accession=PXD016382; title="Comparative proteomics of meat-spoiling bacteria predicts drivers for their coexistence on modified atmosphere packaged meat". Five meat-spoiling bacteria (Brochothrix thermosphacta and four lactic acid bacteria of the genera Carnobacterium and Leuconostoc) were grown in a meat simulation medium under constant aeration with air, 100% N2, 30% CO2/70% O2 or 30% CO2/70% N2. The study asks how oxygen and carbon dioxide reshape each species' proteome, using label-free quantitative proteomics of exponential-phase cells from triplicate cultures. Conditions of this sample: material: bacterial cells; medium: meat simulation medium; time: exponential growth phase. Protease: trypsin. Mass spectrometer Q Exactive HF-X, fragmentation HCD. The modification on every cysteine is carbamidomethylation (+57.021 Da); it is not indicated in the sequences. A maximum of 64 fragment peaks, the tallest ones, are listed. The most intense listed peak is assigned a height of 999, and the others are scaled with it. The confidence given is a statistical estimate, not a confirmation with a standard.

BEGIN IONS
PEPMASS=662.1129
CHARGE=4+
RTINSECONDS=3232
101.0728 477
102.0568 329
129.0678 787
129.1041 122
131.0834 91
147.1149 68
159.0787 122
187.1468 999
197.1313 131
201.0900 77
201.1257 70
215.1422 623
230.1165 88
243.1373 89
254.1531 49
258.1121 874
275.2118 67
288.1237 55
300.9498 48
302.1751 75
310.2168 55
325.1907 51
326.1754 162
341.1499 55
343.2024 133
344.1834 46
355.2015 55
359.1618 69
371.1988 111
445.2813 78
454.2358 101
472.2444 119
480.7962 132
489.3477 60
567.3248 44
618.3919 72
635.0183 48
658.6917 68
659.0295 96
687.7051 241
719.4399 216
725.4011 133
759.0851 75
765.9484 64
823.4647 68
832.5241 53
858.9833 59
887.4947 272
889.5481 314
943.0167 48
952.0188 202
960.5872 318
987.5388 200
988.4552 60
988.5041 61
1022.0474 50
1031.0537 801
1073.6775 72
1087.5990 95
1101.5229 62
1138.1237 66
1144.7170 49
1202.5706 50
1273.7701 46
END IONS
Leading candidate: GAEITISAEGADEKEAIAGLTETLKK (confidence 99%)
Elemental formula: C113H193N29O43
Calculated mass: 2644.3807 Da
Precursor error: +15.8 ppm
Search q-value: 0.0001
From protein: Phosphocarrier protein HPr (ptsH, A0A1D2KKG1)
Protein positions: 58-83
Protein's organism: Brochothrix thermosphacta
Assigned peaks: 147.1149 is y1 | 275.2118 is y2 | 489.3477 is y4 | 618.3919 is y5 | 719.4399 is y6 | 832.5241 is y7 | 889.5481 is y8 | 445.2813 is y8++ | 960.5872 is y9 | 480.7962 is y9++ | 1073.6775 is y10 | 1144.7170 is y11 | 765.9484 is y14++ | 823.4647 is y15++ | 858.9833 is y16++ | 887.4947 is y17++ | 952.0188 is y18++ | 635.0183 is y18+++ | 987.5388 is y19++ | 658.6917 is y19+++ | 1031.0537 is y20++ | 687.7051 is y20+++ | 1087.5990 is y21++ | 725.4011 is y21+++ | 1138.1237 is y22++ | 759.0851 is y22+++ | 129.0678 is b2 | 258.1121 is b3 | 371.1988 is b4 | 472.2444 is b5 | 129.1041 is y1-H2O | 943.0167 is y18-H2O++ | 1022.0474 is y20-H2O++ | 454.2358 is b5-H2O | 567.3248 is b6-H2O | 101.0728 is a2 | 230.1165 is a3 | 343.2024 is a4 | 131.0834 is int(SA-CO) | 159.0787 is int(SA) | 187.1468 is int(IT-CO) | 197.1313 is int(IT-H2O) | 201.0900 is int(AE) | 201.1257 is int(IS) | 215.1422 is int(IT) | 243.1373 is int(EI) | 288.1237 is int(SAE) | 302.1751 is int(TIS) | 102.0568 is imm(E) | 659.0295 is y19+++ isotope